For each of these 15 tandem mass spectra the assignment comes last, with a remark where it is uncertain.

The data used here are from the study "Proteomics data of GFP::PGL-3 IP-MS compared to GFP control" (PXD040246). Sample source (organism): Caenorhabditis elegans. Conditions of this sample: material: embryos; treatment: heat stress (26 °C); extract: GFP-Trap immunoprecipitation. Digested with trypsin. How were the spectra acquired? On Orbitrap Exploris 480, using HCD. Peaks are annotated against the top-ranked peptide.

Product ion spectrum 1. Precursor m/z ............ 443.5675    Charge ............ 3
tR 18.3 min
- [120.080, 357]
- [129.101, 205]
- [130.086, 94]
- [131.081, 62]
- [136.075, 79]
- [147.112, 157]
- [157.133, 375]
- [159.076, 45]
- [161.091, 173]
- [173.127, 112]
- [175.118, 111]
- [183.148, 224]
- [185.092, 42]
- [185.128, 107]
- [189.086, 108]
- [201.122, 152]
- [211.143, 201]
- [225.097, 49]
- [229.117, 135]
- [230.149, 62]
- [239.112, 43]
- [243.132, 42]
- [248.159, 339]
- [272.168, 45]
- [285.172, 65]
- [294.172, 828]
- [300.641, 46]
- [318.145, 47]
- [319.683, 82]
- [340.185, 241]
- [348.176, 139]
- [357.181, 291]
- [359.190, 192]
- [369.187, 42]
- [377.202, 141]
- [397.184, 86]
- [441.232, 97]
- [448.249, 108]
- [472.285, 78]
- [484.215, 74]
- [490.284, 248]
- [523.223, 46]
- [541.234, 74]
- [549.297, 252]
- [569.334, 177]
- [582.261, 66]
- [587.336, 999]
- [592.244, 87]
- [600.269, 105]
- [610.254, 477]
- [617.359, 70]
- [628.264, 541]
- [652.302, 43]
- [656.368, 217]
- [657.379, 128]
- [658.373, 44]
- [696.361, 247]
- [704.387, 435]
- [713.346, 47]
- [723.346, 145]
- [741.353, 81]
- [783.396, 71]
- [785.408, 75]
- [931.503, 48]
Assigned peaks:
| m/z | ion |
|---|---|
| 587.336 | y5 |
| 294.172 | y5(2+) |
| 628.264 | b7 |
| 610.254 | b7-H2O |
| 248.159 | y2 |
| 490.284 | y4 |
| 340.185 | internal PLE |
| 183.148 | internal IP-CO |
| 129.101 | y1-H2O |
| 211.143 | internal IP |
| 359.190 | y3-H2O |
| 569.334 | y5-H2O |
| 161.091 | internal ST-CO |
| 147.112 | y1 |
| 201.122 | internal SI |
| 723.346 | b8-H2O |
| 377.202 | y3 |
| 173.127 | internal SI-CO |
| 189.086 | internal ST |
| 600.269 | a7 |
| 441.232 | internal PLET |
| 130.086 | y1-NH3 |
| 397.184 | b4 |
| 741.353 | b8 |
| 541.234 | b6 |
| 484.215 | b5 |
| 285.172 | y5-H2O(2+) |
| 230.149 | y2-H2O |
| 131.081 | a2 |
| 225.097 | internal HS |
| 931.503 | y9 |
| 523.223 | b6-H2O |
| 159.076 | b2 |
| 239.112 | internal TH |
| 369.187 | a4 |
| 243.132 | internal LE |
Likeliest peptide: ASTHSGSIPLETK isolated at M+1
Estimated confidence: 99%

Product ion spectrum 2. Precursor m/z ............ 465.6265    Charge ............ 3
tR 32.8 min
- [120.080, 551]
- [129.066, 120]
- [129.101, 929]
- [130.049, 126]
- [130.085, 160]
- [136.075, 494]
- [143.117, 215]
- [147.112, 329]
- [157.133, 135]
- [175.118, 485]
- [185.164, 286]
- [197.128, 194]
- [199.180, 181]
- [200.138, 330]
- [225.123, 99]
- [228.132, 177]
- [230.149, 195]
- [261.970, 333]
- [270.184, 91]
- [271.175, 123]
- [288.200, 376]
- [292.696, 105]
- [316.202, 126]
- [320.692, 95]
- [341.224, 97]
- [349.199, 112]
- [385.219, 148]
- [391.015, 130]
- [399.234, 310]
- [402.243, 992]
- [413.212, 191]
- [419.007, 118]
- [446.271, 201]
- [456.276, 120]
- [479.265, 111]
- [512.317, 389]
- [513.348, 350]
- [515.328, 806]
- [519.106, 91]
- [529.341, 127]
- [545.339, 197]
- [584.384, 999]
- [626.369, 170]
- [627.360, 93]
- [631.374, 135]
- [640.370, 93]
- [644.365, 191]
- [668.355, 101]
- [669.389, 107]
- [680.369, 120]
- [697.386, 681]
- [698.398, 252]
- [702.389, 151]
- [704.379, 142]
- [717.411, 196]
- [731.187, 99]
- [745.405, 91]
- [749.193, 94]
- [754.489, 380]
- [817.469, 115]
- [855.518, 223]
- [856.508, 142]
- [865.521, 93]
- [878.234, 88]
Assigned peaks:
| m/z | ion |
|---|---|
| 584.384 | y5 |
| 129.101 | y1-H2O |
| 512.317 | b4 |
| 754.489 | y7 |
| 513.348 | y4 |
| 147.112 | y1 |
| 399.234 | b3 |
| 130.085 | y1-NH3 |
| 680.369 | b6-NH3 |
| 349.199 | b6(2+) |
| 292.696 | y5(2+) |
| 320.692 | b5(2+) |
| 640.370 | b5 |
| 865.521 | y8-NH3 |
Likeliest peptide: RLELQGIAIRPK isolated at M+1
Estimated confidence: 99%

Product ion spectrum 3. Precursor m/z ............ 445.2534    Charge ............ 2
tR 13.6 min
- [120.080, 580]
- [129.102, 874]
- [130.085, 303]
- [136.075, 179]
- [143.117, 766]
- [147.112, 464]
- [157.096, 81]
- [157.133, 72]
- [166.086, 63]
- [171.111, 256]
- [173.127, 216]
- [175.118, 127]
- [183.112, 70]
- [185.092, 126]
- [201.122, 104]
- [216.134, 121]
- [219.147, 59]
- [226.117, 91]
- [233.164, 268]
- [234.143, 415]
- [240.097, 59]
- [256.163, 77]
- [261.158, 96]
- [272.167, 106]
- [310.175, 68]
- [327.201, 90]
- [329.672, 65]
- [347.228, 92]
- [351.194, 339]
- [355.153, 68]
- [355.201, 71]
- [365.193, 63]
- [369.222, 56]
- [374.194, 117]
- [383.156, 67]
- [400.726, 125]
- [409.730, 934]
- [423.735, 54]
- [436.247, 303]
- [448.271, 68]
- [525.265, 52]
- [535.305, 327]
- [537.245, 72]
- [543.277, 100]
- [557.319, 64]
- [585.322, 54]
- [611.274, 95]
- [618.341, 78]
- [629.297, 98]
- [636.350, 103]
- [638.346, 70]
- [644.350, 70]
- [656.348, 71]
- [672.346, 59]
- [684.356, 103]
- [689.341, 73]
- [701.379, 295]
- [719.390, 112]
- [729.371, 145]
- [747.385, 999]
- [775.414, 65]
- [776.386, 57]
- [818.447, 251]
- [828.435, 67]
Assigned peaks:
| m/z | ion |
|---|---|
| 409.730 | y8(2+) |
| 129.102 | y1-H2O |
| 143.117 | a2 |
| 147.112 | y1 |
| 234.143 | y2 |
| 351.194 | y7-H2O(2+) |
| 535.305 | y5 |
| 436.247 | precursor-H2O(2+) |
| 130.085 | y1-NH3 |
| 701.379 | y7-H2O |
| 171.111 | b2 |
| 818.447 | y8 |
| 173.127 | internal LS-CO |
| 185.092 | internal T[Dehydrated]T |
| 400.726 | y8-H2O(2+) |
| 216.134 | y2-H2O |
| 719.390 | y7 |
| 201.122 | internal LS |
| 636.350 | y6 |
| 543.277 | b6 |
| 347.228 | y3 |
| 327.201 | a4 |
| 157.096 | internal T[Dehydrated]T-CO |
| 618.341 | y6-H2O |
| 656.348 | b7 |
| 355.201 | b4 |
| 638.346 | b7-H2O |
| 183.112 | internal VT[Dehydrated] |
| 448.271 | y4 |
| 525.265 | b6-H2O |
Likeliest peptide: AVT[Dehydrated]TSTLSK
Estimated confidence: 70%
Other contenders: AVTT[Dehydrated]STLSK 15%
The doubt is over which residue is modified.

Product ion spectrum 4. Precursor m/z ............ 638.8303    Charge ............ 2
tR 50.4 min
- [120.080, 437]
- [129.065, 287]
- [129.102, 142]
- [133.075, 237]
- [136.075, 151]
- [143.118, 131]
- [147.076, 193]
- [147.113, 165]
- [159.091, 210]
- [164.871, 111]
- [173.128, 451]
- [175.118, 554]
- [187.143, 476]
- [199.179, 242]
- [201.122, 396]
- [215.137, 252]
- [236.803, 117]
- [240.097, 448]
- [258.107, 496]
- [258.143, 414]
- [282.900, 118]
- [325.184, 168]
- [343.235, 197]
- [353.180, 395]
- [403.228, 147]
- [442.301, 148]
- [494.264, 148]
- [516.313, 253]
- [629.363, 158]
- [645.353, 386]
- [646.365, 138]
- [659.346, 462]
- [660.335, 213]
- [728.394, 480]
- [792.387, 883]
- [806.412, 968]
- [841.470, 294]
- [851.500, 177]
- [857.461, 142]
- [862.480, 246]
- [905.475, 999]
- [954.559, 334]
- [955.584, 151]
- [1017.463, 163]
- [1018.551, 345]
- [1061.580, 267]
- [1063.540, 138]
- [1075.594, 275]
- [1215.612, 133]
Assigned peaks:
| m/z | ion |
|---|---|
| 905.475 | y7 |
| 792.387 | y6 |
| 175.118 | y1 |
| 258.107 | b2 |
| 728.394 | y6-CH4SO |
| 240.097 | b2-H2O |
| 353.180 | b3-H2O |
| 645.353 | y5 |
| 1018.551 | y8 |
| 954.559 | y8-CH4SO |
| 841.470 | y7-CH4SO |
| 516.313 | y4 |
| 403.228 | y3 |
Likeliest peptide: EQLIM[Oxidation]ELIDR isolated at M+1
Estimated confidence: 90%

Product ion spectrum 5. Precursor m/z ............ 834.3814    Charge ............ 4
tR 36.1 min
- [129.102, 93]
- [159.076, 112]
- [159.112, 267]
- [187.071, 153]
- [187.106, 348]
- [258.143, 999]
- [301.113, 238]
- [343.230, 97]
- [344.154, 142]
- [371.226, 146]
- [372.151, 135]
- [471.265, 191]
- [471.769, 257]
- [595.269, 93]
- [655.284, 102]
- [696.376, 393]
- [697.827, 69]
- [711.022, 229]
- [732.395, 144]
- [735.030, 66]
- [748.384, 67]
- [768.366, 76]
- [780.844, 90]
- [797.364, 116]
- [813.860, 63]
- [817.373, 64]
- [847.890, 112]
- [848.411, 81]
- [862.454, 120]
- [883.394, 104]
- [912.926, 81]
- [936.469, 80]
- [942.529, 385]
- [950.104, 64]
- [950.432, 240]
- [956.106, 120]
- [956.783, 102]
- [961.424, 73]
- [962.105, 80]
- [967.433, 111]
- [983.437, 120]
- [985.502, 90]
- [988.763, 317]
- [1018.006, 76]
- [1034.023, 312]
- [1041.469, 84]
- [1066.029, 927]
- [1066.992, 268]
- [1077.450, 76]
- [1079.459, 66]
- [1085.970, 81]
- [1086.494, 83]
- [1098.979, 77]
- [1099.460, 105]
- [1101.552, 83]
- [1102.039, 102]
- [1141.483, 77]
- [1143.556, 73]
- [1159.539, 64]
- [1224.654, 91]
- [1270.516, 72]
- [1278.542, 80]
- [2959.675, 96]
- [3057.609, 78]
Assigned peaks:
| m/z | ion |
|---|---|
| 258.143 | b3 |
| 696.376 | y6 |
| 187.106 | b2 |
| 988.763 | y26(3+) |
| 159.112 | a2 |
| 471.265 | y4 |
| 371.226 | b4 |
| 797.364 | y14(2+) |
| 847.890 | y15(2+) |
| 655.284 | internal PPGM[Oxidation]QQ |
| 343.230 | a4 |
| 595.269 | y10-H2O(2+) |
| 1041.469 | y18(2+) |
| 1098.979 | y19(2+) |
| 748.384 | y14-H3PO4(2+) |
| 1079.459 | y9 |
Likeliest peptide: SVALPPGM[Oxidation]QQIDEEETTVADKDST[Phospho]PQPQAR
Estimated confidence: 30%
Other contenders: SVALPP[Oxidation]GMQQIDEEETTVADKDS[Phospho]TPQPQAR 30%; SVALPPGM[Oxidation]QQIDEEETTVADKDS[Phospho]TPQPQAR 20%
The doubt is over which residue is modified.

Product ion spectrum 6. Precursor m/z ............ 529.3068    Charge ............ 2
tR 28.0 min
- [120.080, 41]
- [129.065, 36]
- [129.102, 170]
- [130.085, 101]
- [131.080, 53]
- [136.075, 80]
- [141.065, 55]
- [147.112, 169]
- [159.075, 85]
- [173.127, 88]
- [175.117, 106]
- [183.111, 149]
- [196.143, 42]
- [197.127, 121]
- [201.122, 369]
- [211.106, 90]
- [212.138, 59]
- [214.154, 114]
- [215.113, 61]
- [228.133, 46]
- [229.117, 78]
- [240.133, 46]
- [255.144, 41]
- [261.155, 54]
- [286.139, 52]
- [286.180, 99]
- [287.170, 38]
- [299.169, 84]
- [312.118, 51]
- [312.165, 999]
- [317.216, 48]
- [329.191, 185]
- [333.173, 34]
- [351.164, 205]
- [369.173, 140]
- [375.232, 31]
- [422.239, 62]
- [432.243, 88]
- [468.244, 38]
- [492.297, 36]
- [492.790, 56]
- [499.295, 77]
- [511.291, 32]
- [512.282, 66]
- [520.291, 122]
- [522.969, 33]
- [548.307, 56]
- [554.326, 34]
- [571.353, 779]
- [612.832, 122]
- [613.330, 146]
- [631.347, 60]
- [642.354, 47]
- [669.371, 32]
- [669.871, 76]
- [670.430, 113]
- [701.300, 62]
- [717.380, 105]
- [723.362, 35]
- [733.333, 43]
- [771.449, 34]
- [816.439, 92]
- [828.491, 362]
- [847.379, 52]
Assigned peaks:
| m/z | ion |
|---|---|
| 571.353 | y5 |
| 201.122 | a2 |
| 828.491 | y8 |
| 369.173 | b4-H2O |
| 520.291 | precursor-NH3(2+) |
| 670.430 | y6 |
| 175.117 | y1 |
| 286.180 | y5(2+) |
| 211.106 | b2-H2O |
| 229.117 | b2 |
| 286.139 | b3 |
| 468.244 | b5-H2O |
| 554.326 | y5-NH3 |
| 375.232 | y3 |
Likeliest peptide: EVGTVPVTVR isolated at M+1
Estimated confidence: 99%

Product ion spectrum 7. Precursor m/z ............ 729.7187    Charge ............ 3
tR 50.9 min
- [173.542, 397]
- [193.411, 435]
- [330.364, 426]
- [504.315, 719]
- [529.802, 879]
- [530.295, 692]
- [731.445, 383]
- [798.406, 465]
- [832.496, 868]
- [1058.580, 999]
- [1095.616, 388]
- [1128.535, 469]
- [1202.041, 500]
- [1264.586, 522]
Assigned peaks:
| m/z | ion |
|---|---|
| 1058.580 | y9 |
| 529.802 | y9(2+) |
| 832.496 | y7 |
| 504.315 | y4 |
| 1128.535 | b11 |
| 731.445 | y6 |
Likeliest peptide: GKGGWQALESNPETINPFLK isolated at M+1
Estimated confidence: 60%

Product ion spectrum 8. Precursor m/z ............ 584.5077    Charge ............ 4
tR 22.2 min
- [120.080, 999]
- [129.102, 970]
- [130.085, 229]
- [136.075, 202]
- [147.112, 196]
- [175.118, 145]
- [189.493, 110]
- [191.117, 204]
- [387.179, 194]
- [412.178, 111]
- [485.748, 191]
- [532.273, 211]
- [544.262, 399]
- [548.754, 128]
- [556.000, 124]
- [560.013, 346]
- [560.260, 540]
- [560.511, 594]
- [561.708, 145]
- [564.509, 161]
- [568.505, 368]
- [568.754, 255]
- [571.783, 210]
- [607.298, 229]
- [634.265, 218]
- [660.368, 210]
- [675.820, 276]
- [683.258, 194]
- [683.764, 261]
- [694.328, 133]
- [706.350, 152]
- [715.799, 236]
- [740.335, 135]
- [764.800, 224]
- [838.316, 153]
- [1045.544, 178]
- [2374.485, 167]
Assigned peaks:
| m/z | ion |
|---|---|
| 120.080 | Imm-F |
| 129.102 | y1-H2O |
| 560.511 | precursor-H3PO4(4+) 2nd isotope |
| 560.260 | precursor-H3PO4(4+) isotope |
| 568.505 | precursor-CH4SO(4+) |
| 560.013 | precursor-H3PO4(4+) |
| 675.820 | y11(2+) |
| 683.764 | b11(2+) isotope |
| 568.754 | precursor-CH4SO(4+) isotope |
| 715.799 | b12-H3PO4(2+) |
| 607.298 | y10(2+) |
| 130.085 | y1-NH3 |
| 764.800 | b12(2+) |
| 634.265 | b11-H3PO4(2+) |
| 532.273 | y4 |
| 660.368 | y5 |
| 571.783 | y9(2+) |
| 136.075 | Imm-Y |
| 147.112 | y1 |
| 683.258 | b11(2+) |
| 387.179 | b3-H3PO4 |
| 485.748 | y7(2+) |
| 838.316 | b13(2+) |
| 561.708 | b8(2+) |
| 740.335 | y12(2+) |
Likeliest peptide: RM[Oxidation]T[Phospho]IEEEHAGDYFKQEQK
Estimated confidence: 95%

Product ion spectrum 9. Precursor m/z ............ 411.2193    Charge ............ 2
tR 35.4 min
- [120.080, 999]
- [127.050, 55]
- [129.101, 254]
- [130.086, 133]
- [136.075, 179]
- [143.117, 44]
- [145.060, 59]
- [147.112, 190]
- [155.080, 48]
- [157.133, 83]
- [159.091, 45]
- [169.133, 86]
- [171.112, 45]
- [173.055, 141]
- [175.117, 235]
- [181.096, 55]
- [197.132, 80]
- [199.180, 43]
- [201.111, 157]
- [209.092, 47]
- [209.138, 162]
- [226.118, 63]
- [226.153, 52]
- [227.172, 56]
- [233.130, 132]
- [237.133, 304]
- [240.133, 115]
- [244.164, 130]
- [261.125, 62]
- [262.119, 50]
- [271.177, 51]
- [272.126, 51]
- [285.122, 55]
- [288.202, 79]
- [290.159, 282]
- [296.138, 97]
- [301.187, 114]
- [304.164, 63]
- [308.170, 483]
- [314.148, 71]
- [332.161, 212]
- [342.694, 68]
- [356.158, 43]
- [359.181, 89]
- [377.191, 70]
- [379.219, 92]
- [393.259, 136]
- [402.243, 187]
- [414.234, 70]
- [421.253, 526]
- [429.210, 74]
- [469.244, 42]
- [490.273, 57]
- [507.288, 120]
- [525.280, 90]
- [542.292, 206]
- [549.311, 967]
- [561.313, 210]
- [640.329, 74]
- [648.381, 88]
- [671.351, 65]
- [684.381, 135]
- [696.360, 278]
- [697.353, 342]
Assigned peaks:
| m/z | ion |
|---|---|
| 120.080 | Imm-F |
| 549.311 | y4 |
| 175.117 | y1 |
| 402.243 | y3 |
| 173.055 | b2 |
| 648.381 | y5 |
| 288.202 | y2 |
| 304.164 | internal GVF |
| 145.060 | a2 |
| 272.126 | b3 |
| 271.177 | y2-NH3 |
Likeliest peptide: DGVFNIR isolated at M+1
Estimated confidence: 98%

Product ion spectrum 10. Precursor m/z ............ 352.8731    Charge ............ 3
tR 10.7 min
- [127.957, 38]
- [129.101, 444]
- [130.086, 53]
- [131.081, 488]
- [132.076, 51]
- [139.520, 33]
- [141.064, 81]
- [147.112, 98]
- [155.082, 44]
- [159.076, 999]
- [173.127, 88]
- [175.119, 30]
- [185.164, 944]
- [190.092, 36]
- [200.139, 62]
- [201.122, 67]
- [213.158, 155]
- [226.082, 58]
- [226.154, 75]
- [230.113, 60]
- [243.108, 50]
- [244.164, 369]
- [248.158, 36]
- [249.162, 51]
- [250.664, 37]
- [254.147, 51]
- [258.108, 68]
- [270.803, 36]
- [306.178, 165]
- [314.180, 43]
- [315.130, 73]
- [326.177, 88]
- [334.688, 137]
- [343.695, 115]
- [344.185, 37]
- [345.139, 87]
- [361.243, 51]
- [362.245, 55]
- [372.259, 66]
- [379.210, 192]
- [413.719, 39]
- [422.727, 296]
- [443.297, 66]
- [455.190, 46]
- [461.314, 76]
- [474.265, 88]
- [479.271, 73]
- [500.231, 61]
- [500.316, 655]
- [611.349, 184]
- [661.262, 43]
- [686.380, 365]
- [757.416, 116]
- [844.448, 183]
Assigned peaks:
| m/z | ion |
|---|---|
| 159.076 | internal SA |
| 185.164 | a2 |
| 500.316 | y5 |
| 131.081 | internal SA-CO |
| 129.101 | y1-H2O |
| 244.164 | y2 |
| 686.380 | y6 |
| 422.727 | y8(2+) |
| 379.210 | y7(2+) |
| 844.448 | y8 |
| 213.158 | b2 |
| 334.688 | y6-H2O(2+) |
| 757.416 | y7 |
| 343.695 | y6(2+) |
| 147.112 | y1 |
| 173.127 | internal IS-CO |
| 345.139 | internal SAE[Carbamidomethyl] |
| 141.064 | internal SA-H2O |
| 226.154 | y2-H2O |
| 315.130 | internal AE[Carbamidomethyl]G |
| 479.271 | y9(2+) |
| 258.108 | internal AE[Carbamidomethyl] |
| 201.122 | internal IS |
| 372.259 | y3 |
| 443.297 | y4 |
| 200.139 | internal AK |
| 230.113 | internal AE[Carbamidomethyl]-CO |
| 130.086 | y1-NH3 |
| 413.719 | y8-H2O(2+) |
| 250.664 | y5(2+) |
Likeliest peptide: VISAE[Carbamidomethyl]GAKPK
Estimated confidence: 90%

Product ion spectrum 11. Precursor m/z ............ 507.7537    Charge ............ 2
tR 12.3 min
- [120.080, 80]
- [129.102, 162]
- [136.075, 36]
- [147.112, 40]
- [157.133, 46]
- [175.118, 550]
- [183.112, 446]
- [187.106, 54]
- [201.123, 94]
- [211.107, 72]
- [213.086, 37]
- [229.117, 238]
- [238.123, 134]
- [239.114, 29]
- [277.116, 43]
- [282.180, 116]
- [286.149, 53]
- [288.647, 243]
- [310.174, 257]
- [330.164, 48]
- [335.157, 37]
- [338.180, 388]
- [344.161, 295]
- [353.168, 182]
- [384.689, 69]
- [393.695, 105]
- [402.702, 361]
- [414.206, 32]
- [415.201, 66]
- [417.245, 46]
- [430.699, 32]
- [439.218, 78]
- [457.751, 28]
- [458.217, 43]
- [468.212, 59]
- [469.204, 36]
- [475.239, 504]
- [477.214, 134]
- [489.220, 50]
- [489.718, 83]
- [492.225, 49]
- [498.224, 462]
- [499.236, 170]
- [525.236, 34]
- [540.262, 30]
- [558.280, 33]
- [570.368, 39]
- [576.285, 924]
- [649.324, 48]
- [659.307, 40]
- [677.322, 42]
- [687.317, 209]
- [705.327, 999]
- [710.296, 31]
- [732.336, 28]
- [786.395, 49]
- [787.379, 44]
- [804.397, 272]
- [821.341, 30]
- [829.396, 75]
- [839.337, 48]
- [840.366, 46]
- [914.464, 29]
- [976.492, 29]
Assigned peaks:
| m/z | ion |
|---|---|
| 705.327 | y5 |
| 576.285 | y4 |
| 175.118 | y1 |
| 475.239 | y3 |
| 183.112 | a2 |
| 338.180 | y2 |
| 402.702 | y6(2+) |
| 344.161 | y5-H2O(2+) |
| 804.397 | y6 |
| 310.174 | b3 |
| 288.647 | y4(2+) |
| 229.117 | internal VE |
| 687.317 | y5-H2O |
| 353.168 | y5(2+) |
| 499.236 | precursor-NH3(2+) |
| 282.180 | a3 |
| 393.695 | y6-H2O(2+) |
| 201.123 | internal VE-CO |
| 439.218 | b4 |
| 211.107 | b2 |
| 649.324 | a6 |
| 330.164 | internal VET |
| 458.217 | y3-NH3 |
| 677.322 | b6 |
| 659.307 | b6-H2O |
| 136.075 | Imm-Y |
| 558.280 | y4-H2O |
| 540.262 | b5 |
| 239.114 | internal TH |
Likeliest peptide: [Glu->pyro-Glu]-EVVETHYR
Estimated confidence: 75%

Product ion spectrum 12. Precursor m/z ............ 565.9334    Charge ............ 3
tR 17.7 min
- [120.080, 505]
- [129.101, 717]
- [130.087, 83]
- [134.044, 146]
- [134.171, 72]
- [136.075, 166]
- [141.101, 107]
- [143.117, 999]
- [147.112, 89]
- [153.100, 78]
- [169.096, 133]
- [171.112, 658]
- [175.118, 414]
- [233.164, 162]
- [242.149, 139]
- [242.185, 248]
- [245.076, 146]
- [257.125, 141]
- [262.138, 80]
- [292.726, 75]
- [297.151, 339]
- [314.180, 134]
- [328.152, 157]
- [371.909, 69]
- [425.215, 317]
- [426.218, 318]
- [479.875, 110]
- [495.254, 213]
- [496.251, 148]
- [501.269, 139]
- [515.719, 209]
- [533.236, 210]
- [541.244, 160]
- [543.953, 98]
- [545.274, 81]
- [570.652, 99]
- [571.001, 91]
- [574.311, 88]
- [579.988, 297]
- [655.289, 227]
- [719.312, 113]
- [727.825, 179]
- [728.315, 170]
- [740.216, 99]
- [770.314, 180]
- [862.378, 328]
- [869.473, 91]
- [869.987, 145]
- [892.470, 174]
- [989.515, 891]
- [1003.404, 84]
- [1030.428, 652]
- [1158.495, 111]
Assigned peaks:
| m/z | ion |
|---|---|
| 143.117 | a2 |
| 171.112 | b2 |
| 1030.428 | y9 |
| 175.118 | y1 |
| 426.218 | y4 |
| 425.215 | internal PAQQ |
| 655.289 | y6 |
| 515.719 | y9(2+) |
| 770.314 | y7 |
| 727.825 | y13(2+) |
| 136.075 | Imm-Y |
| 541.244 | y5 |
| 328.152 | y6(2+) |
| 257.125 | internal QQ |
| 242.149 | b3 |
| 169.096 | internal AP |
| 719.312 | y13-NH3(2+) |
| 1158.495 | y10 |
| 141.101 | internal AP-CO |
| 153.100 | b2-H2O |
Likeliest peptide: GIAPAQQPYDNN[Deamidated]GGHR
Estimated confidence: 98%

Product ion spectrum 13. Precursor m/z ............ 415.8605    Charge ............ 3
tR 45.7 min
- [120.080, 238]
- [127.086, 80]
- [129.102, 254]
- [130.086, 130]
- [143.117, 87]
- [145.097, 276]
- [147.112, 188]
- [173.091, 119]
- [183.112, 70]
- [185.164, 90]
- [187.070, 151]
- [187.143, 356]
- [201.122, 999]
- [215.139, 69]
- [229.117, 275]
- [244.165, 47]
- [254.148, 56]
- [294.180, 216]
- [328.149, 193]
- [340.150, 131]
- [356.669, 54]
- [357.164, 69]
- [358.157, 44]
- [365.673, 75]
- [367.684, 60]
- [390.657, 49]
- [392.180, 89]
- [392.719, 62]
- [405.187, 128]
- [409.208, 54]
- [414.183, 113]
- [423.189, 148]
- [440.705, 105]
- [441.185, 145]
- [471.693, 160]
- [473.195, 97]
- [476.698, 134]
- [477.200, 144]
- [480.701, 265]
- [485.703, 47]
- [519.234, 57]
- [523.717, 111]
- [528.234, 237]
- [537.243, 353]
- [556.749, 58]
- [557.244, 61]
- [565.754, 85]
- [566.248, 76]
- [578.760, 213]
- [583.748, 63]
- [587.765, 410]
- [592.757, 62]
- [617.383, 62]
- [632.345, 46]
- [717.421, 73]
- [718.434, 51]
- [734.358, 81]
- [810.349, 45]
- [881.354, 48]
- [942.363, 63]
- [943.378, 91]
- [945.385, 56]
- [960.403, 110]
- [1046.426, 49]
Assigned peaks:
| m/z | ion |
|---|---|
| 587.765 | y10(2+) |
| 537.243 | y9(2+) |
| 145.097 | a2 |
| 480.701 | y8(2+) |
| 129.102 | y1-H2O |
| 120.080 | Imm-F |
| 528.234 | y9-H2O(2+) |
| 294.180 | y2 |
| 578.760 | y10-H2O(2+) |
| 147.112 | y1 |
| 471.693 | y8-H2O(2+) |
| 423.189 | y7(2+) |
| 130.086 | y1-NH3 |
| 173.091 | b2 |
| 414.183 | y7-H2O(2+) |
| 960.403 | y8 |
| 943.378 | y8-NH3 |
| 392.180 | y3-NH3 |
| 409.208 | y3 |
Likeliest peptide: ATIDDALVDFK and a calcium ion in place of two protons (+37.947 Da), position not fixed by the fragments
Estimated confidence: 90%

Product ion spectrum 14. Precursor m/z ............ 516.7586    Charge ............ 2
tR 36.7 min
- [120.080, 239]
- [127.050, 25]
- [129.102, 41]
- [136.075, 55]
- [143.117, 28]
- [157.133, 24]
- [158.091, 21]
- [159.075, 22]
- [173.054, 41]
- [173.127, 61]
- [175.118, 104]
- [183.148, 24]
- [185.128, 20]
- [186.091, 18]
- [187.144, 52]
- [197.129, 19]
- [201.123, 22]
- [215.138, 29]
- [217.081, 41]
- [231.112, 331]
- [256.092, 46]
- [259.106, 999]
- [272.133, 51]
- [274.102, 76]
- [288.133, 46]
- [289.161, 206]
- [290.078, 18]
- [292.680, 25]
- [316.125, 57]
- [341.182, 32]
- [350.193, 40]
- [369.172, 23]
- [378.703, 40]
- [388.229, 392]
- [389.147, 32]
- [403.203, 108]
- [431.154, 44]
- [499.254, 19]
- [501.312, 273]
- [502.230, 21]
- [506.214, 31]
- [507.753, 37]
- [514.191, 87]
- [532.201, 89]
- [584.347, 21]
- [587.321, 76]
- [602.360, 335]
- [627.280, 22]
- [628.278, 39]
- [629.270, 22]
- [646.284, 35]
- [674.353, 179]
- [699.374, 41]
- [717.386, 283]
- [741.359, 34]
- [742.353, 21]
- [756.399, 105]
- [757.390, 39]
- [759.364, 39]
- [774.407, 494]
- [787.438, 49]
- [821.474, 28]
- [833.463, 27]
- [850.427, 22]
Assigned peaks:
| m/z | ion |
|---|---|
| 259.106 | b2 |
| 774.407 | y7 |
| 388.229 | y3 |
| 602.360 | y5 |
| 231.112 | a2 |
| 717.386 | y6 |
| 501.312 | y4 |
| 120.080 | Imm-F |
| 289.161 | y2 |
| 756.399 | y7-H2O |
| 175.118 | y1 |
| 532.201 | b5 |
| 514.191 | b5-H2O |
| 274.102 | internal GDT |
| 316.125 | b3 |
| 187.144 | internal TL-CO |
| 272.133 | y2-NH3 |
| 256.092 | internal GDT-H2O |
| 288.133 | a3 |
| 431.154 | b4 |
| 173.054 | internal GD |
| 217.081 | internal DT |
| 699.374 | y6-H2O |
| 350.193 | y6-H2O(2+) |
| 378.703 | y7-H2O(2+) |
| 507.753 | precursor-H2O(2+) |
| 215.138 | internal TL |
| 292.680 | y5-H2O(2+) |
| 627.280 | b6-H2O |
| 158.091 | y1-NH3 |
| 584.347 | y5-H2O |
| 197.129 | internal TL-H2O |
Likeliest peptide: FE[Dehydrated]GDTLVNR
Estimated confidence: 90%

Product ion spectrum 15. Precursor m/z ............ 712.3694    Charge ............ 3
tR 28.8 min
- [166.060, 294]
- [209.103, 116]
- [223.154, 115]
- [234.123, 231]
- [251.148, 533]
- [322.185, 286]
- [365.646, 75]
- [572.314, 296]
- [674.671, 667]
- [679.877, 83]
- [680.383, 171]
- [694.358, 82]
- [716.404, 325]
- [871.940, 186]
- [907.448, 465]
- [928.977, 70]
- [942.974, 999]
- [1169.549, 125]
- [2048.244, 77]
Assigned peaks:
| m/z | ion |
|---|---|
| 942.974 | y19(2+) |
| 674.671 | y20(3+) |
| 251.148 | b2 |
| 907.448 | y18(2+) |
| 716.404 | y7 |
| 572.314 | y11(2+) |
| 322.185 | b3 |
| 871.940 | y17(2+) |
| 209.103 | internal HA |
| 223.154 | a2 |
| 694.358 | y13(2+) |
| 928.977 | b19-NH3(2+) |
Likeliest peptide: IHAAGGQIEDGRVN[Deamidated]GGLNLSR
Estimated confidence: 85%